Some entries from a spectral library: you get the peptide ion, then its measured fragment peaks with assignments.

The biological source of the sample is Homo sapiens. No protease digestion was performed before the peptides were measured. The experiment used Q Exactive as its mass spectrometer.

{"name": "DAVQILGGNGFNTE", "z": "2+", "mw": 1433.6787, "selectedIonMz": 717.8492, "mz": [120.080,129.102,130.049,136.076,138.502,148.060,159.077,171.112,187.071,188.103,214.154,216.098,217.096,220.243,228.134,231.098,241.118,242.150,249.108,255.135,258.145,262.118,281.896,282.057,286.140,299.171,300.155,303.166,315.137,319.139,327.166,328.115,335.794,337.223,341.219,345.141,346.123,358.605,363.152,371.230,383.191,388.162,399.224,411.188,414.198,416.158,428.212,433.180,482.263,485.176,499.284,501.244,509.272,510.256,513.172,524.271,527.282,529.232,546.273,547.223,549.229,564.774,569.322,612.370,613.238,614.229,623.325,631.245,640.361,642.305,643.289,648.272,660.308,697.389,703.264,720.297,738.308,760.293,777.312,795.327,874.372,890.401,891.393,901.465,908.419,925.473,1003.484,1131.529], "rel": [9,7,5,4,5,31,10,6,51,8,9,25,2,4,39,19,12,14,67,5,9,4,5,5,83,6,4,10,6,9,8,5,5,4,9,24,14,6,19,7,9,18,15,6,98,13,12,12,9,12,15,13,8,14,14,12,100,14,13,12,11,6,6,7,7,12,11,11,21,9,12,32,13,14,9,9,9,14,45,28,10,26,24,8,24,14,10,9], "label": ["immonium F","","y1-H2O","","","y1","a2","int AV","b2","int NT-CO","int QI-CO","int NT","","","int VQ","y2-H2O","","int QI","y2","","a3","int FN","","","b3","int AVQ","","","","int NGF","","","","","int VQI","y3-H2O","y3-NH3","","y3","","","","","","b4","","","int NGFN","","","a5","","b5-H2O","b5-NH3","","","b5","","","","y5-H2O","","","a6","","","","","b6","","","","","b7","","y7-H2O","y7","","y8-H2O","y8","","y9-H2O","","","y9","b10","y10-H2O",""]}
Chance of being right: 99%

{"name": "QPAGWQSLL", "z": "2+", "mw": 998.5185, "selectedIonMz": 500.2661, "mz": [129.066,129.102,132.102,155.118,159.092,169.097,173.128,181.061,181.098,187.087,198.088,198.126,201.123,208.108,209.092,216.099,226.119,226.156,244.109,245.186,251.047,252.134,259.122,261.626,270.633,279.146,280.129,287.151,297.157,309.156,311.173,315.145,320.664,334.661,336.165,337.151,346.170,346.661,354.179,364.177,372.166,378.177,384.205,402.178,403.715,412.200,423.199,429.224,441.188,442.261,443.203,459.199,477.222,494.250,495.236,512.226,521.253,522.245,523.229,530.236,539.264,540.258,557.282,573.248,592.255,599.292,605.282,609.278,622.310,623.301,626.301,627.289,633.287,644.322,650.305,651.296,668.315,692.312,702.301,709.342,719.325,720.319,727.353,736.369,737.337,738.329,755.345,757.368,770.386,788.385,804.416,822.420,823.433,832.407,833.393,840.438,850.420,868.429,888.366,905.794], "rel": [3,4,47,2,13,2,14,4,4,2,7,2,8,3,17,3,4,2,4,16,12,10,9,4,3,2,3,3,2,4,2,10,3,6,2,17,2,2,2,2,2,2,2,2,2,5,2,3,9,2,2,3,3,4,39,5,2,13,66,4,7,28,9,2,2,2,5,8,9,2,3,2,2,2,28,17,23,2,8,9,92,41,3,2,100,51,50,2,6,2,5,9,2,7,4,3,24,11,6,2], "label": ["int AG","","y1","","immonium W","int PA","int SL-CO","","","","int QS-H2O","a2","int SL","b2-H2O","b2-NH3","int QS","b2","","int GW","y2","","","","","","b3-H2O","b3-NH3","int WQ-CO","b3","","","int WQ","","","b4-H2O","b4-NH3","","","b4","","int GWQ","","","int WQS","","int PAGW","","","","y4-H2O","int AGWQ","int GWQS","","","","","","b5-H2O","b5-NH3","","","b5","","","","","","","","","","int PAGWQS","","","b6-H2O","b6-NH3","b6","","","","","","a7","","b7-H2O","b7-NH3","b7","","","","","","","","","a8","b8-H2O","b8","",""]}
Chance of being right: 99%

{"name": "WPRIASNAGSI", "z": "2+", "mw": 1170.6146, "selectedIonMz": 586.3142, "mz": [120.079,129.102,130.065,132.081,132.102,136.076,145.061,159.092,166.086,170.060,173.128,174.055,184.108,199.108,201.123,216.098,219.134,227.103,233.128,233.150,258.144,261.124,276.155,283.143,284.141,311.138,329.181,330.143,347.172,404.218,426.228,447.235,463.253,465.243,472.288,489.748,502.226,511.764,521.785,541.279,553.326,559.320,568.801,569.296,578.818,610.303,615.417,623.263,624.361,639.357,693.386,694.368,710.391,712.387,728.417,765.400,767.414,775.335,781.394,790.397,797.449,808.413,825.437,827.497,835.406,836.440,837.425,839.448,840.430,854.452,858.380,868.481,870.477,876.401,879.446,892.431,896.475,908.475,910.435,912.451,925.500,936.470,953.495,967.525,985.540,989.474,995.501,1005.493,1007.481,1012.534,1022.511,1028.542,1040.530,1045.563,1058.536,1081.541,1107.609,1153.606,1171.611,1554.777], "rel": [8,19,3,3,30,27,7,30,3,4,9,3,3,4,9,3,37,3,4,6,9,3,5,8,3,5,3,3,3,2,3,4,3,3,5,4,5,6,3,4,3,2,5,9,4,5,3,3,9,4,4,4,10,3,3,2,16,3,9,4,3,22,54,63,2,5,3,2,6,8,5,41,2,3,21,4,61,3,14,2,16,24,100,5,15,8,19,11,52,11,25,11,56,10,2,3,7,14,13,4], "label": ["","","","","y1","","int GS","immonium W","","","","","","","y2-H2O","int AGS","y2","","","","y3-H2O","","y3","","b2","","y4-H2O","int SNAG","","b7-H2O 2+","","","","","","","","b10-H2O 2+","","","b4","","","","","","","","b5","int PRIASN","b6-H2O","b6-NH3","","","","","","","","","","b7-NH3","b7","","","","","","","","","a8","y9-H2O","","b8-NH3","","b8","","","","a9","b9-NH3","b9","y10-H2O","y10","","","","","a10","b10-H2O","","b10","","","","","","",""]}
Chance of being right: 99%